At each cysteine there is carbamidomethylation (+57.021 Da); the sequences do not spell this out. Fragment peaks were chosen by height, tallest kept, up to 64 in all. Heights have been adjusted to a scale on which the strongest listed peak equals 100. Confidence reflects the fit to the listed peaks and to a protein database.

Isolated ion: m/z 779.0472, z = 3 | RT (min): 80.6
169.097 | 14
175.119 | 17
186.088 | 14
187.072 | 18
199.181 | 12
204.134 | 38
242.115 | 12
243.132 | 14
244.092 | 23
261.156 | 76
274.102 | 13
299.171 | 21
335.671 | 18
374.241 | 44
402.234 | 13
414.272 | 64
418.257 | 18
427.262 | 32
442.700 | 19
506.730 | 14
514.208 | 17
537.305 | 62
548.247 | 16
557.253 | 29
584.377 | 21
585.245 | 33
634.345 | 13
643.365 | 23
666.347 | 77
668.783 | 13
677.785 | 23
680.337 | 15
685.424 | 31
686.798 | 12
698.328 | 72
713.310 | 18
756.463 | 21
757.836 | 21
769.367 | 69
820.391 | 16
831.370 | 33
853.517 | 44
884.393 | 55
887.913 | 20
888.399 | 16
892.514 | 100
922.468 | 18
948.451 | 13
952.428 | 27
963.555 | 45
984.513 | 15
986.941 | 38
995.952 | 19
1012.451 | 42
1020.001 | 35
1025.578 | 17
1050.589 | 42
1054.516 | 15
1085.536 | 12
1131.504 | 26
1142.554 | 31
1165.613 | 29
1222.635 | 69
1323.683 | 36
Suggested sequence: none found

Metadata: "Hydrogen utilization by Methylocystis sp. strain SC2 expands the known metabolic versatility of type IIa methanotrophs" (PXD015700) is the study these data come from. Sample source (organism): Methylocystis hydrogenophila. Digest: trypsin. Mass spectrometer: Q Exactive.